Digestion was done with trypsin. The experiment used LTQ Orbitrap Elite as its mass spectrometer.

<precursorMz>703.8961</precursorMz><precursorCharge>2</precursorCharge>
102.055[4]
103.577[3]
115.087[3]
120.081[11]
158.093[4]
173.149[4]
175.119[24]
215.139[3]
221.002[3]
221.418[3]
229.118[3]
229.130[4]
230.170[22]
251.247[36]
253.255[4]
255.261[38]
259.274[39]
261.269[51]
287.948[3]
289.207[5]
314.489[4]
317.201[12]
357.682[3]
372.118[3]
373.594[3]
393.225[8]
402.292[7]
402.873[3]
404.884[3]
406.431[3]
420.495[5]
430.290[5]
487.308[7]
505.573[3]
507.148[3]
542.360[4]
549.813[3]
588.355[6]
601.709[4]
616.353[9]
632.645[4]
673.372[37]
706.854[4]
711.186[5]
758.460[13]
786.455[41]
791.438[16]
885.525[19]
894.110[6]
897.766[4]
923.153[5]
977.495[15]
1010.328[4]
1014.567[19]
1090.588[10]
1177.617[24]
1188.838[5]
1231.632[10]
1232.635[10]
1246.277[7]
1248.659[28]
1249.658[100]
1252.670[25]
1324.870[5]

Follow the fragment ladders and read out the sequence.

The precursor appears at m/z 703.8961 with charge 2+; its neutral mass is 1405.778 Da.

y series | from C-terminus | start H2O + H+ (19.018):
y1 175.119: +156.101 = R
y3 393.225: +218.106 = a mass that would fit A + F
y ion 791.438: +398.213 = an unresolved gap
y ion 1090.588: +299.150 = a mass that would fit L/I + W
Gap from the last y ion to MH+: 316.20 = S with the terminal +229.16

b ions read from the N-terminal end; the starting point is a proton (1.007):
b1 317.201: +316.194 = S with the terminal +229.16
b2 430.290: +113.089 = L/I
b3 487.308: +57.018 = G
b4 616.353: +129.045 = E
b5 673.372: +57.019 = G
b6 786.455: +113.083 = L/I
b7 885.525: +99.070 = V
b8 1014.567: +129.042 = E
(MH+ - H2O) less the final b ion: 374.21 = an unresolved gap

Sequence with mass gaps: [+229.1629]-SLGEGLVE[218.106 Da]R. L = Leu or Ile.

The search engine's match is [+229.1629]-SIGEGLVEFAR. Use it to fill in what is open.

- FA: calculated 218.106, observed 218.106
The whole peptide comes to 1405.777 Da, against 1405.778 measured.

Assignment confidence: 99%
Marked peaks: 786.455 (b6), 673.372 (b5), 175.119 (y1), 230.170 (whole tag), 1014.567 (b8), 885.525 (b7), 791.438 (y7), 758.460 (a6), 317.201 (b1), 120.081 (imm. F), 1090.588 (y10), 616.353 (b4), 393.225 (y3), 487.308 (b3), 402.292 (a2), 588.355 (a4), 289.207 (a1), 430.290 (b2), 102.055 (imm. E), 158.093 (y1-NH3), 229.130 (y2-NH3)